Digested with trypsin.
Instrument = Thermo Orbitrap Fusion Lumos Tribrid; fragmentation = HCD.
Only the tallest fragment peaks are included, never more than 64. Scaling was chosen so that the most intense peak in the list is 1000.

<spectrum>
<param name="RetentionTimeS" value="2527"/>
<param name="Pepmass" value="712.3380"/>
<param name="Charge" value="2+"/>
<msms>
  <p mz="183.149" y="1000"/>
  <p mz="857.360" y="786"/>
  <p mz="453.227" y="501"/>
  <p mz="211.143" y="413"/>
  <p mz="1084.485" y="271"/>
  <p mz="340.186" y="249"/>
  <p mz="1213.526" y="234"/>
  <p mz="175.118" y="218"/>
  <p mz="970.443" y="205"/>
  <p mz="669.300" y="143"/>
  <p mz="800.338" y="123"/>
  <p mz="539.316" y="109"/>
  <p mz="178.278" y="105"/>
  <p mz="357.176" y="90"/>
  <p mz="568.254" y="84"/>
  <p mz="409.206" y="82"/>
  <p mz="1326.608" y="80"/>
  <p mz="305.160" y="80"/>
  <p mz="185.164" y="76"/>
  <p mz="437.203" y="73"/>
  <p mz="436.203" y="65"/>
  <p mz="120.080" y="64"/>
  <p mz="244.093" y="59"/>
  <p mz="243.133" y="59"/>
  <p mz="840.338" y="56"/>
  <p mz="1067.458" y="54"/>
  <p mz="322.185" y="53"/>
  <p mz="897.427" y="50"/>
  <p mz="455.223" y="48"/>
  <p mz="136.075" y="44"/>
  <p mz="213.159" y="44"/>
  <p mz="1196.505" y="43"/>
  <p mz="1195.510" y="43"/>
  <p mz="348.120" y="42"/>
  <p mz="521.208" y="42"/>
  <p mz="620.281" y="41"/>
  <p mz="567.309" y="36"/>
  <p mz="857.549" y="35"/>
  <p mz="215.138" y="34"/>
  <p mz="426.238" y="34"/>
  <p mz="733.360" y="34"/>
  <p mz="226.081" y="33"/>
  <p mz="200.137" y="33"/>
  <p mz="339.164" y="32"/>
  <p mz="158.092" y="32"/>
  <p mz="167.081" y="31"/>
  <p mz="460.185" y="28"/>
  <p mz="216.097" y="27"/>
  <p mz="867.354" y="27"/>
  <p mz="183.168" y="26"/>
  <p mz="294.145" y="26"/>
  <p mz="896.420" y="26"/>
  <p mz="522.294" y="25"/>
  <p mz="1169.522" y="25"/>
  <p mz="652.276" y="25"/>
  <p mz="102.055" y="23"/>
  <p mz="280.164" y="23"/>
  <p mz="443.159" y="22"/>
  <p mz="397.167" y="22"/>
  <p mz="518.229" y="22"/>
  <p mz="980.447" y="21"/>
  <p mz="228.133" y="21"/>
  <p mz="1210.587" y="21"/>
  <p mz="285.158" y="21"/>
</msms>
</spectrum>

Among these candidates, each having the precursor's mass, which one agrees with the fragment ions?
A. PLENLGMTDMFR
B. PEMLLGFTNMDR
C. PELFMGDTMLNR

PLENLGMTDMFR, option A. Compare the matched b and y ions: 14 for A, 2 for B and 4 for C.

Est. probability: 99%
Assignments:
immonium E: 102.06
immonium F: 120.08
y1-NH3: 158.09
y1: 175.12
a2: 183.15
internal NL-CO: 200.14
b2: 211.14
internal LE-CO: 215.14
internal EN-CO: 216.10
internal EN-H2O: 226.08
internal NL: 228.13
internal LE: 243.13
internal EN: 244.09
y2-NH3: 305.16
y2: 322.19
internal LEN-H2O: 339.16
b3: 340.19
internal MTD: 348.12
internal LEN: 357.18
y3-NH3: 436.20
b4-NH3: 437.20
y3: 453.23
a5: 539.32
b5: 567.31
y4: 568.25
y5-NH3: 652.28
y5: 669.30
y6: 800.34
y7-NH3: 840.34
y7: 857.36
y8: 970.44
y9-NH3: 1067.46
y9: 1084.49
y10-H2O: 1195.51
y10-NH3: 1196.51
y10: 1213.53
y11: 1326.61